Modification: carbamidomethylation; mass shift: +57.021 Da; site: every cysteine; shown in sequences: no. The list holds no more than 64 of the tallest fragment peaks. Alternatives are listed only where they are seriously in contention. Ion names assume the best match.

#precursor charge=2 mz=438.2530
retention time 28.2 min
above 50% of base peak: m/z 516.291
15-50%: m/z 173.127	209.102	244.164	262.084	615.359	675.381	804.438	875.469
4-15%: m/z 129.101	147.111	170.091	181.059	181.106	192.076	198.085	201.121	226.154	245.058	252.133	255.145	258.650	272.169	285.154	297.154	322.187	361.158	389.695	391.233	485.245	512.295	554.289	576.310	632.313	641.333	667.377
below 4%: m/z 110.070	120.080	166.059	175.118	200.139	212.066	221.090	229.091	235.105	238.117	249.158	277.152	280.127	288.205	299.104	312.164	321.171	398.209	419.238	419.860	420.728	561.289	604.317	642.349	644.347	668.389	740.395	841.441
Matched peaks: 120.080 [F immonium] | 129.101 [y1-H2O] | 147.111 [y1] | 173.127 [a2] | 201.121 [b2] | 226.154 [y2-H2O] | 244.164 [y2] | 285.154 [internal VNA] | 391.233 [y3] | 576.310 [y5] | 675.381 [y6]
Matches:
- TVVNAFPK (probable)
Mods: none | Molecular formula: C41H66N10O11 | Intensity explained: 24% | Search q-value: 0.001 | Protein: Uracil phosphoribosyltransferase homolog (kri, M9PHI7) | Taxon: Drosophila melanogaster | Observed mass: 874.491 Da | Residues whose order the peaks leave open: T1-V2, N4-A5
Looks chimeric with: AHLYFPK/2 at m/z 438.24, with 209.102 [b2] | 322.187 [b3] | 485.245 [b4] | 632.313 [b5] | 667.377 [y5] | 804.438 [y6]

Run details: Taxon: Drosophila melanogaster. Conditions of this sample: strain: S2 cells; material: nuclear extract; extract: immunoprecipitation eluate. Cleaved with trypsin. Mass spectrometer: Orbitrap Fusion Lumos.